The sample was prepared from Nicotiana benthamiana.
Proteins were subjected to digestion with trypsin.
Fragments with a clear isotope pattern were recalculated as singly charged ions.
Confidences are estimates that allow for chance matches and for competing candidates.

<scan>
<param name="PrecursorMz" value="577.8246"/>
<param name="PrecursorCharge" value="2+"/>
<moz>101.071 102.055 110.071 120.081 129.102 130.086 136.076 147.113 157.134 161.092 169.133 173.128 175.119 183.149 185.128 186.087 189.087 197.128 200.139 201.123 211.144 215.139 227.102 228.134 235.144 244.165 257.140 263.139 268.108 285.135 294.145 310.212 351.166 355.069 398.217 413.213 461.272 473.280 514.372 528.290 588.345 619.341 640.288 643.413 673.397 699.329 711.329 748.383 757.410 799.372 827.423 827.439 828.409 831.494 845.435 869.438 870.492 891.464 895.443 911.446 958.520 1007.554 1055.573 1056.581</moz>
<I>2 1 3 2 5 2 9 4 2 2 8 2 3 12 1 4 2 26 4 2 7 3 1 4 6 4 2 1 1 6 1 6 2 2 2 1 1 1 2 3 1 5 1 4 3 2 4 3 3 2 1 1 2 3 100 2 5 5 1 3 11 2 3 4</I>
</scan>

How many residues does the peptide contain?
11 residues.

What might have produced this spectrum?
VPIPESASNLK
Est. probability: 99%

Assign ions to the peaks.
y(8) at 845.435 | b(2) at 197.128 | internal-PI-CO at 183.149 | y(9) at 958.520 | a(2) at 169.133 | internal-PI at 211.144 | b(3) at 310.212 | y(1)-H2O at 129.102 | y(6) at 619.341 | y(1) at 147.113 | internal-NL-CO at 200.139 | y(10) iso1 at 1056.581 | internal-NL at 228.134 | y(7) at 748.383 | y(10) at 1055.573 | y(10)(2+) at 528.290 | y(1)-NH3 at 130.086 | y(8)-NH3 at 828.409 | y(4) at 461.272 | b(9) at 895.443 | internal-PE at 227.102 | imm E at 102.055 | y(8)-H2O at 827.423

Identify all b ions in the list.
b2, b3 and b9.

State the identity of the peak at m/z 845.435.
Identity of m/z 845.435: y(8) - the last 8 residues (PESASNLK), charge 1+.

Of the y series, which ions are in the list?
y1, y4, y6, y7, y8, y9 and y10.

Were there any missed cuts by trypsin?
Zero missed sites.